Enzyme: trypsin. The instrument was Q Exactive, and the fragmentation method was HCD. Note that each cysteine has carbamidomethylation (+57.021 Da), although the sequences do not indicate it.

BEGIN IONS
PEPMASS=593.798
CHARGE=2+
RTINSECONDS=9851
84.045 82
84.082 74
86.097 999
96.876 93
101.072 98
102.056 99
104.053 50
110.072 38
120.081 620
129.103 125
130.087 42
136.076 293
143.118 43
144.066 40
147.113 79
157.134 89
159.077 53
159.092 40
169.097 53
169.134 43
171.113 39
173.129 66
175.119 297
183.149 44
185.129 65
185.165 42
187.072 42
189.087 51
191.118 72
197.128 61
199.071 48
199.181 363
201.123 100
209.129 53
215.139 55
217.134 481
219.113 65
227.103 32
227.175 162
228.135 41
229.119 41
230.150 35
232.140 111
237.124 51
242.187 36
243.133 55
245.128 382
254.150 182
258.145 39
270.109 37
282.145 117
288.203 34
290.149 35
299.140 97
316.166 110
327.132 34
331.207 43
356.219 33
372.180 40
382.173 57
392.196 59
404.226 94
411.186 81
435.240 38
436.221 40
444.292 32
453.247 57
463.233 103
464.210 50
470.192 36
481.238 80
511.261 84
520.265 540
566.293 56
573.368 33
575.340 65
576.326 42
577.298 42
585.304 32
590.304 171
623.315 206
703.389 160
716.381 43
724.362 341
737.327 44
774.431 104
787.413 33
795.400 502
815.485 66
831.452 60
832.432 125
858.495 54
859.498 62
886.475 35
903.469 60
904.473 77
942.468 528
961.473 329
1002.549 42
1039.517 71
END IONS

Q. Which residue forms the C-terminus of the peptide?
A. R, that is, arginine.

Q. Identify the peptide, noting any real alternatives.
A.
* FPFATGYLDR | confident

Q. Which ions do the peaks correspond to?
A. 175.119: y_1 | 290.149: y_2 | 566.293: y_4 | 623.315: y_5 | 724.362: y_6 | 795.400: y_7 | 942.468: y_8 | 1039.517: y_9 | 520.265: y_9^2 | 245.128: b_2 | 392.196: b_3 | 463.233: b_4 | 511.261: y_9-H2O^2 | 217.134: a_2 | 435.240: a_4 | 159.077: int TG | 191.118: int FA-CO | 201.123: int LD-CO | 219.113: int FA | 229.119: int LD | 316.166: int PFA | 86.097: imm L/I | 120.081: imm F | 136.076: imm Y
Likely co-fragmented peptide: LLEELWTQR (2+), giving 227.175: b_2 | 356.219: b_3 | 404.226: y_3 | 590.304: y_4 | 703.389: y_5 | 832.432: y_6 | 961.473: y_7